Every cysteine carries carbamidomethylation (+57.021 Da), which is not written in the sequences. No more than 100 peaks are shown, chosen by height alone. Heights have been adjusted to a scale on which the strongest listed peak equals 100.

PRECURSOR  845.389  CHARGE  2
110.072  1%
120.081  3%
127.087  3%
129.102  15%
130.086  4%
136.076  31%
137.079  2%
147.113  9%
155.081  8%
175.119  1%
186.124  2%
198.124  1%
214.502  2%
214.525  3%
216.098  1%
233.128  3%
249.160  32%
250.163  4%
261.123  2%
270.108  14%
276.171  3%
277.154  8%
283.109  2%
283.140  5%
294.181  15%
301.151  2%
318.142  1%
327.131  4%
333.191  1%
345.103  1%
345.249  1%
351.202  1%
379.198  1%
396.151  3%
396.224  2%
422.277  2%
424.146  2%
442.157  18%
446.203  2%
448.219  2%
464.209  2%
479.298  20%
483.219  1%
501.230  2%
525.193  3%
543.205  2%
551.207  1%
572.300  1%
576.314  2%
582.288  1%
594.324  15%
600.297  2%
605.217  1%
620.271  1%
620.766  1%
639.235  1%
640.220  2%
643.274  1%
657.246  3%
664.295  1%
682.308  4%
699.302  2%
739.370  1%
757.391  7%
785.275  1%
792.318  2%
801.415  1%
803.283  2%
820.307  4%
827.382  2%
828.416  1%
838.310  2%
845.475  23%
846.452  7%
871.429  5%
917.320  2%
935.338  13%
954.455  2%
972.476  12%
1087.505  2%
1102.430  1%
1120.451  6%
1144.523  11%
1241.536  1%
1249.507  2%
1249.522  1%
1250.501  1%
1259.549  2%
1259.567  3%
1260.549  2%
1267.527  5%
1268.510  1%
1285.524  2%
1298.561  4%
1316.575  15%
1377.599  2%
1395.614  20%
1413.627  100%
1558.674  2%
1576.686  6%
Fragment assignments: 147.113 is y1 +K | 294.181 is y2 +F | 422.277 is y3 +K | 479.298 is y4 +G | 594.324 is y5 +N[Deamidated] | 757.391 is y6 +Y | 871.429 is y7 +N | 972.476 is y8 +T | 1087.505 is y9 +D | 1144.523 is y10 +G | 1259.549 is y11 +D | 1316.575 is y12 +G | 1413.627 is y13 +P | 1576.686 is y14 +Y | 277.154 is b2 +IY | 1268.510 is b12 | 129.102 is y1-H2O | 130.086 is y1-NH3 | 276.171 is y2-H2O | 1241.536 is y11-H2O | 1298.561 is y12-H2O | 1395.614 is y13-H2O | 1558.674 is y14-H2O | 249.160 is a2 | 127.087 is internal-PG-CO | 155.081 is internal-PG | 186.124 is internal-GK | 216.098 is internal-TN | 233.128 is internal-YP-CO | 261.123 is internal-YP | 270.108 is internal-PGD | 301.151 is internal-N[Deamidated]GK | 318.142 is internal-YPG | 327.131 is internal-PGDG | 333.191 is internal-GKF | 345.103 is internal-GDGD | 442.157 is internal-PGDGD | 448.219 is internal-N[Deamidated]GKF | 543.205 is internal-PGDGDT | 120.081 is Imm-F | 136.076 is Imm-Y | 137.079 is Imm-Y isotope | 250.163 is a2 isotope | 1260.549 is y11 isotope
Proposed sequence: IYPGDGDTNYN[Deamidated]GKFK
Est. probability: 99%
Mods: deamidation on N11 | Backbone bonds with an ion: 14 of 14 | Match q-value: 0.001 | Observed mass: 1688.763 Da

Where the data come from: Sample from Mus musculus. Experimental condition: material: testis; genotype: wild type; time: adult; extract: immunoprecipitate. Digestion of the proteins employed trypsin. Note that the instrument was Q Exactive. Charge deconvolution was applied to those fragments whose charge was readable.